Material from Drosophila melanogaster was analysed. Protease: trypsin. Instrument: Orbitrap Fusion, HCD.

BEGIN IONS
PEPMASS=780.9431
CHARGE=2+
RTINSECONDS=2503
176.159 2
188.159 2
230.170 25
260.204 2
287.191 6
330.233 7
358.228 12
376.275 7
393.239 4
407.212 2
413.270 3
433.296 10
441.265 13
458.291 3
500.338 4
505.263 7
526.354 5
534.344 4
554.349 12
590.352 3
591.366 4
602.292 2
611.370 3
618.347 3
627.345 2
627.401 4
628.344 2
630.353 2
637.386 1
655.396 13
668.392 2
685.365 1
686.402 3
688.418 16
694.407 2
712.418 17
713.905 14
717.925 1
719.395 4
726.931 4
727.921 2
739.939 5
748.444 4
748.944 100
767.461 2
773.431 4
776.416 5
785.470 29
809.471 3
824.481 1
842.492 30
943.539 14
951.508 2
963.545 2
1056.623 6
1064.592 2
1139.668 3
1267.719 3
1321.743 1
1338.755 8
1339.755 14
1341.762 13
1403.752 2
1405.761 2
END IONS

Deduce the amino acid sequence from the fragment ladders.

The neutral mass calculated from the precursor m/z 780.9431 and charge 2+ is 1559.872 Da.

For the y series, read from the C-terminus and start from water plus a proton (19.018):
y1 376.275: +357.257 = K(+229.16)
y2 433.296: +57.021 = G
y3 534.344: +101.048 = T
y4 591.366: +57.022 = G
y5 688.418: +97.052 = P
y6 785.470: +97.052 = P
y7 842.492: +57.022 = G
y8 943.539: +101.047 = T
y9 1056.623: +113.084 = L/I
Gap between the last y ion and the whole peptide (MH+): 504.26 = a gap consistent with M(+15.99) + Q, after taking off the terminal +229.16

We read the b series from the N-terminus, starting from a proton (1.007):
b1 287.191: +286.184 = G with the terminal +229.16
b2 358.228: +71.037 = A
b3 505.263: +147.035 = M(+15.99)
b4 618.347: +113.084 = L/I
b5 719.395: +101.048 = T
b6 776.416: +57.021 = G

Matched to (tmt)-GAM(ox)LTGPPGTGK(tmt), 1559.875 Da calc. The mass differences alone cannot distinguish L from I.

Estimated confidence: confident
Peak labels: {"tag ion": 230.17, "b1": 287.19, "a2": 330.23, "b2": 358.23, "y1": 376.28, "y6++": 393.24, "y2": 433.30, "b3-CH4SO": 441.27, "b3": 505.26, "y3": 534.34, "b4-CH4SO": 554.35, "a4": 590.35, "y4": 591.37, "b4": 618.35, "b5-CH4SO": 655.40, "y5": 688.42, "b6-CH4SO": 712.42, "b5": 719.40, "precursor-CH4SO++": 748.94, "y6-H2O": 767.46, "b6": 776.42, "y6": 785.47, "b7-CH4SO": 809.47, "y7-H2O": 824.48, "y7": 842.49, "y8": 943.54, "b9-CH4SO": 963.55, "y9": 1056.62, "b10-CH4SO": 1064.59}